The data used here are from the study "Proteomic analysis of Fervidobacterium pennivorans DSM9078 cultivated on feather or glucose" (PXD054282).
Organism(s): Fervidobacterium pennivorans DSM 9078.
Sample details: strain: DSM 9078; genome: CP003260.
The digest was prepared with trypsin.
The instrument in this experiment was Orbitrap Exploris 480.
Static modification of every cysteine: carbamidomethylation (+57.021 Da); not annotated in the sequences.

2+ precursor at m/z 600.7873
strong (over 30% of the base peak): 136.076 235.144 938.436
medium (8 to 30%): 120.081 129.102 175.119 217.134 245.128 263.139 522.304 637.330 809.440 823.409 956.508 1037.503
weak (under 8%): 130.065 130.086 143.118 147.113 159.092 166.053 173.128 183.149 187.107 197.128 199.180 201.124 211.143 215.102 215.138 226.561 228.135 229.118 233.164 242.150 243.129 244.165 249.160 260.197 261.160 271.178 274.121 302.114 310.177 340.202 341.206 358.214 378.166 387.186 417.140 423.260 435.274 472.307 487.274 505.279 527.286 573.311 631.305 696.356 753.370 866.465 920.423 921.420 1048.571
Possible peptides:
  YVDWDSFIR: 99%
Formula: C57H77N13O16 | Theoretical neutral mass: 1199.5611 Da | Matched intensity: 72% | Bonds covered: 7 of 8 | From protein: 2-polyprenylphenol hydroxylase-like oxidoreductase (Ferpe_0434, H9UAN1) | Residues: 256-264 | Organism: Fervidobacterium pennivorans | Order not fixed by the main ion series: F7-I8
Ion assignments:
* 175.119 = y1
* 435.274 = y3
* 522.304 = y4
* 637.330 = y5
* 823.409 = y6
* 938.436 = y7
* 1037.503 = y8
* 263.139 = b2
* 378.166 = b3
* 271.178 = y2-17
* 505.279 = y4-17
* 920.423 = y7-18
* 245.128 = b2-18
* 235.144 = a2
* 187.107 = int VD-28
* 215.102 = int VD
* 233.164 = int FI-28
* 261.160 = int FI
* 274.121 = int DW-28
* 302.114 = int DW
* 417.140 = int DWD
* 120.081 = F immonium
* 136.076 = Y immonium
* 159.092 = W immonium